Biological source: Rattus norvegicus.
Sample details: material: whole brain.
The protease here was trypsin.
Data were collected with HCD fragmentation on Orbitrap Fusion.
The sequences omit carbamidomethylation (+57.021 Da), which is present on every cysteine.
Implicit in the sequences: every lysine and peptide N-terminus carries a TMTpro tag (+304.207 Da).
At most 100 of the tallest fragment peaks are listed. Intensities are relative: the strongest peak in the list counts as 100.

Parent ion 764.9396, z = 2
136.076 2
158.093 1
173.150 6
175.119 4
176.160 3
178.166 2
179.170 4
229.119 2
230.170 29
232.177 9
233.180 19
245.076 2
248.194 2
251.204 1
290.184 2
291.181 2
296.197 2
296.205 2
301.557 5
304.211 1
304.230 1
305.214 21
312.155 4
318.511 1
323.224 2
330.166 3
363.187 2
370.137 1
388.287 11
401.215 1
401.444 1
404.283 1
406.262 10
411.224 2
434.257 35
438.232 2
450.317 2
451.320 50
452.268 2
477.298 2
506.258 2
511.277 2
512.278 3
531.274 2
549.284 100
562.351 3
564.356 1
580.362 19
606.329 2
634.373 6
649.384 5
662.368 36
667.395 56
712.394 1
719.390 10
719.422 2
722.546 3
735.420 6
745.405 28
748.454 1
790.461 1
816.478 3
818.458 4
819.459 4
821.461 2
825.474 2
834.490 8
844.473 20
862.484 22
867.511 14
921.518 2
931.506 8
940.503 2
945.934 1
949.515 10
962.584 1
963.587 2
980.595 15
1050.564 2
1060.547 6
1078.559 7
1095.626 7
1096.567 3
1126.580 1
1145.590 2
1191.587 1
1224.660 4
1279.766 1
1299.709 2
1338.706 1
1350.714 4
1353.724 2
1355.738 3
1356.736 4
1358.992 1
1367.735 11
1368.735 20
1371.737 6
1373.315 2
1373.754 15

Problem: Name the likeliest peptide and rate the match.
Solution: EDLTVSEK, probability 99%

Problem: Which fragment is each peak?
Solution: DL internal at 229.12; tag ion at 305.21; DLT-H2O internal at 312.16; DLT internal at 330.17; a1 at 406.26; b1 at 434.26; y1 at 451.32; b2-H2O at 531.27; b2 at 549.28; y2-H2O at 562.35; y2 at 580.36; a3 at 634.37; y3-H2O at 649.38; b3 at 662.37; y3 at 667.40; b4-H2O at 745.41; y4-H2O at 748.45; a5 at 834.49; b5-H2O at 844.47; b5 at 862.48; y5 at 867.51; a6 at 921.52; b6-H2O at 931.51; b6 at 949.52; y6-H2O at 962.58; y6 at 980.60; a7 at 1050.56; b7-H2O at 1060.55; b7 at 1078.56; y7 at 1095.63

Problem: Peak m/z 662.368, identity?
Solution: m/z 662.368 is assigned as b3, that is, the first 3 residues (EDL), charge 1+.

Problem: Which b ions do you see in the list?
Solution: b1, b2, b3, b5, b6 and b7.

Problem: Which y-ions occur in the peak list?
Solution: y1, y2, y3, y5, y6 and y7.

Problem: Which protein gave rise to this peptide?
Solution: GRAM domain containing 4 (Gramd4, A0ABK0L2H7), residues 405 to 412; number of other genes with the same peptide: 1.